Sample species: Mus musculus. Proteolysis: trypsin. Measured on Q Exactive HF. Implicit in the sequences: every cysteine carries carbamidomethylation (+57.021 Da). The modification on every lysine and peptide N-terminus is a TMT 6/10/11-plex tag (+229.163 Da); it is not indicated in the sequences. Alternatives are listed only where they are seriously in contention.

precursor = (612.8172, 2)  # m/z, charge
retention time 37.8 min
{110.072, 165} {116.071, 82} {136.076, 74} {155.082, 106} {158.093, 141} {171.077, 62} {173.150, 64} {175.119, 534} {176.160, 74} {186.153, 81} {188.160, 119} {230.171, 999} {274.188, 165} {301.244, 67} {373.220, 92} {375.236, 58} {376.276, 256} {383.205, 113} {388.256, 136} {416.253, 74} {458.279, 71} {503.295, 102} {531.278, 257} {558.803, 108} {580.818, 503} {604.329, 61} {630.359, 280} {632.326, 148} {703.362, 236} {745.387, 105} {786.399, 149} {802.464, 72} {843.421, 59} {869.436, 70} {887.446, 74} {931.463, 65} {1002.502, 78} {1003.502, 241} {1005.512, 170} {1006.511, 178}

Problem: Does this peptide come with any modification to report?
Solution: Yes; oxidation on M5.

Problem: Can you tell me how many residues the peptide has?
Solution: The peptide has 8 residues.

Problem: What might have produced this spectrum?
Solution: WDTAM[Oxidation]TVR
Chance of being right: 0.99

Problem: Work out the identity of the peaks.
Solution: 230.17 whole tag, 175.12 y1, 580.82 precursor-CH4SO(2+), 630.36 y6-CH4SO, 531.28 b2, 703.36 b4, 274.19 y2, 786.40 b5-CH4SO, 632.33 b3, 158.09 y1-NH3, 388.26 a1, 745.39 y7-CH4SO, 416.25 b1, 887.45 b6-CH4SO, 604.33 a3, 375.24 y3